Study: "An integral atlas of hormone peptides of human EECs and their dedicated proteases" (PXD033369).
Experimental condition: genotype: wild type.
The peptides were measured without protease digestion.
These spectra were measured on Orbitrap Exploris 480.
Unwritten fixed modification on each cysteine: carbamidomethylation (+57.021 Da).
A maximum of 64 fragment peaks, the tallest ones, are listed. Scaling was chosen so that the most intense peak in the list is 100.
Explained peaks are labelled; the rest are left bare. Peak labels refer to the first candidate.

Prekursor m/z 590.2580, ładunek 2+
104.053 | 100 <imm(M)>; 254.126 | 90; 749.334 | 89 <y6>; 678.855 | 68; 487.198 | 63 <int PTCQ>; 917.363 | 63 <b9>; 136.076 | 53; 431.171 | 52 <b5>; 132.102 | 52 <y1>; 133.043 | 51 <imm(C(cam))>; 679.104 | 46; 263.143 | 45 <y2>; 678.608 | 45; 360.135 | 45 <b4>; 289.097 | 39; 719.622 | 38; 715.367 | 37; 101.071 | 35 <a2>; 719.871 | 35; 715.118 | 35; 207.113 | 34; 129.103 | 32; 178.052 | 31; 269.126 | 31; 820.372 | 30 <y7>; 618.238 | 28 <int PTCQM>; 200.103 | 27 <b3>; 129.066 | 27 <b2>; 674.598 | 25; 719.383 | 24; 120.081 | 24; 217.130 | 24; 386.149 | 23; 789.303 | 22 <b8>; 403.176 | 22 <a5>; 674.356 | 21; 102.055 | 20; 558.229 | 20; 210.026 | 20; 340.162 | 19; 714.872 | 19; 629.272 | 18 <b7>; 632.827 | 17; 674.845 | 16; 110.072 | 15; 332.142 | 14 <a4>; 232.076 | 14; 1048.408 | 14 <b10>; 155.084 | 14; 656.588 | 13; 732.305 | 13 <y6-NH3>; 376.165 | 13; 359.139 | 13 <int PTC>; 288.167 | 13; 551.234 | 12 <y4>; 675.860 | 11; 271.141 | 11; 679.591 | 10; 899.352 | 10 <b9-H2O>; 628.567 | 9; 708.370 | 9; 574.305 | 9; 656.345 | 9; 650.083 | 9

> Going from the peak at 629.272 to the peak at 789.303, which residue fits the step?
Difference 160.031, in line with cysteine (C) with carbamidomethylation (residue mass 160.031).

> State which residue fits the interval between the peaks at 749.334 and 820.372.
Observed 71.038, residue mass 71.037, matched to alanine (A).

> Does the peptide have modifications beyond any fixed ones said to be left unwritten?
None to report.

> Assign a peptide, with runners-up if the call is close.
GAACAPTCQML
Probability correct: 90%

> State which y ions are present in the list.
y1, y2, y4, y6 and y7.

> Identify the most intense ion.
m/z 104.053 is labelled imm(M), which refers to the immonium ion of methionine.

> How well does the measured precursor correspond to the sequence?
The mass error is +11.2 ppm, as the calculated m/z is 590.2514.